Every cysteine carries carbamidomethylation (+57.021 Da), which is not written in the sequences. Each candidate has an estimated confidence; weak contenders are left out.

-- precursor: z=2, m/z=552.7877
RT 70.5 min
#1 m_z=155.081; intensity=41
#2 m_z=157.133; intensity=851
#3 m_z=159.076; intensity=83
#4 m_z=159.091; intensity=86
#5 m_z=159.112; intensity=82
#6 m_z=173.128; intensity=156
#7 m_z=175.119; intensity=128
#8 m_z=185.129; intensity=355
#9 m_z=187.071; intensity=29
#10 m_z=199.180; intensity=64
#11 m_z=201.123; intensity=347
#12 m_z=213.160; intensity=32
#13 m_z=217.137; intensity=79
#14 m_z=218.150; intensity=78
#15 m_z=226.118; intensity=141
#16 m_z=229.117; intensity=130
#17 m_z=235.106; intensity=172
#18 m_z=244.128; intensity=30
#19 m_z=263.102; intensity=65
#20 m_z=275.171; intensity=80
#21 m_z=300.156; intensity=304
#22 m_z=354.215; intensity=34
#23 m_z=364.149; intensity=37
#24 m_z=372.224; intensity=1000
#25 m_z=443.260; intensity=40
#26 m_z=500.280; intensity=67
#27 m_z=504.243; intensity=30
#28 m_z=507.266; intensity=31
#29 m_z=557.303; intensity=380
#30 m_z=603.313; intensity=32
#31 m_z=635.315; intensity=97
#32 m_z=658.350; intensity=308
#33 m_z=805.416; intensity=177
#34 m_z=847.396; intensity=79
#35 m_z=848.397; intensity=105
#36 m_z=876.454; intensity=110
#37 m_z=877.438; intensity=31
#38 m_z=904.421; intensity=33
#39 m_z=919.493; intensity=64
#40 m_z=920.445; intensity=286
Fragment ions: y2 (218.150), y3 (275.171), y4 (372.224), y5 (443.260), y6 (500.280), y7 (557.303), y8 (658.350), y9 (805.416), y10 (920.445), b2 (185.129), b3 (300.156), y2-NH3 (201.123), y4-H2O (354.215), a2 (157.133), internal PG (155.081), internal TG (159.076), internal GAP (226.118), internal ID (229.117), internal DF-CO (235.106), internal DF (263.102), internal DFT (364.149)
Interpretation: AIDFTGGAPGAK
ID confidence: high
Alternatives: n/a
Mods: none; Monoisotopic mass: 1103.5611 Da; Mass error: -0.2 ppm; Intensity explained: 79%; Bond coverage: 9 of 11; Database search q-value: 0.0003; Measured neutral mass: 1103.561 Da; Residues whose order the peaks leave open: A1-I2, A11-K12

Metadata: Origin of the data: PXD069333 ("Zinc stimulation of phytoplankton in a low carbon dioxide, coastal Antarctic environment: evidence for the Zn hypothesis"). The sample: organism: marine phytoplankton community (marine metagenome); material: seawater particulate biomass on GFF filter; setting: coastal Antarctic surface ocean, shipboard incubation; treatment: unamended control. Proteins were proteolysed with trypsin. Instrument for these spectra: Orbitrap Fusion.